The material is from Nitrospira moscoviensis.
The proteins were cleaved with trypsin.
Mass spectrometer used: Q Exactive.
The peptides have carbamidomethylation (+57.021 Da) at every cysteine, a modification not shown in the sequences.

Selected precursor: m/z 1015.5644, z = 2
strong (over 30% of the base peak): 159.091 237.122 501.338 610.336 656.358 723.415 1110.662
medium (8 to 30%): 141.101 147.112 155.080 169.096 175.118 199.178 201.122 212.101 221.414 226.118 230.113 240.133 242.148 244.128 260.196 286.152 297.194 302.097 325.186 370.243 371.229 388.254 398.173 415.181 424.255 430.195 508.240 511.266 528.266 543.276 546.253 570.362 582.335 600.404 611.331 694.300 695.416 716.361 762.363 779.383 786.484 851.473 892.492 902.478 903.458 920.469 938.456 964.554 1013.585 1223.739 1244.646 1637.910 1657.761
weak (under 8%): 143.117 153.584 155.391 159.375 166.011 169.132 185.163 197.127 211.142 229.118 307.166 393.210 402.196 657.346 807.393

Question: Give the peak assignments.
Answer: y1 147.112; y2 260.196; y3 388.254; y4 501.338; y5 600.404; y6 786.484; y10 1110.662; y11 1223.739; y15 1637.910; b3 393.210; b4 508.240; b6 694.300; b7 807.393; b8 920.469; b12 1244.646; y3-H2O 370.243; y3-NH3 371.229; a2 237.122; int PGG 212.101; int DGE 302.097; int LPGG 325.186; int DGEL 415.181; int KDGE 430.195; int PGGIW 511.266; int PGGIWV 610.336; immonium W 159.091

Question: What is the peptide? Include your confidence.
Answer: TYKDGELLPGGIWVIQLK
Posterior probability: 99%

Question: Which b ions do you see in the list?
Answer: b3, b4, b6, b7, b8 and b12.